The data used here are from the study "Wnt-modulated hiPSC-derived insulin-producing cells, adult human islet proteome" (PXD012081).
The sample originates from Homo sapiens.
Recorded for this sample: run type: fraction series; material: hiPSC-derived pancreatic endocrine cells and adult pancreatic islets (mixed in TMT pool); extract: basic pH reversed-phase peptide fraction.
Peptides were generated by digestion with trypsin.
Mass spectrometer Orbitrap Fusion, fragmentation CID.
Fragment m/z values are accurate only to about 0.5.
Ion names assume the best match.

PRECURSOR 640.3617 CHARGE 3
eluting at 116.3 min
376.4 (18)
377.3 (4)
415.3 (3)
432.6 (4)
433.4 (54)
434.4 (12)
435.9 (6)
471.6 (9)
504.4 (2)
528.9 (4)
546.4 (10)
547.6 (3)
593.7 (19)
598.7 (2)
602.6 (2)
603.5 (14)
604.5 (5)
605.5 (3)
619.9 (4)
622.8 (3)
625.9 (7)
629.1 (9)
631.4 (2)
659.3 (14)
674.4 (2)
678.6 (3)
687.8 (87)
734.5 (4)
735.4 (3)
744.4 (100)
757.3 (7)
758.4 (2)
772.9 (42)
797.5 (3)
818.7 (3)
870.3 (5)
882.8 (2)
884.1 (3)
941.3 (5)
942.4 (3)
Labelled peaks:
- y1, 376.4
- y1 iso1, 377.3
- y2-H2O, 415.3
- y2, 433.4
- y2 iso1, 434.4
- b7^2+, 471.6
- b8^2+, 528.9
- y3, 546.4
- y3 iso1, 547.6
- b9^2+, 593.7
- y4, 603.5
- y4 iso1, 604.5
- b10^2+, 659.3
- y11^2+ or b11^2+, 687.8
- y5, 734.5
- b12^2+, 744.4
- b5, 757.3
- b5 iso1, 758.4
- b13^2+, 772.9
Candidates, best first: {"(+229.16)-NNSVILADEMGLGK(+229.16)": "99%"}
Mods: a TMT 6/10/11-plex tag on the N-terminus and a TMT 6/10/11-plex tag on K14
Calculated monoisotopic mass: 1918.0599 Da
Precursor mass error: +1.7 ppm
Source protein: Chromodomain-helicase-DNA-binding protein 2 (CHD2, O14647)
Protein positions: 502-515
Species: Homo sapiens
Order not shown by the fragments: N1-I5, L6-A7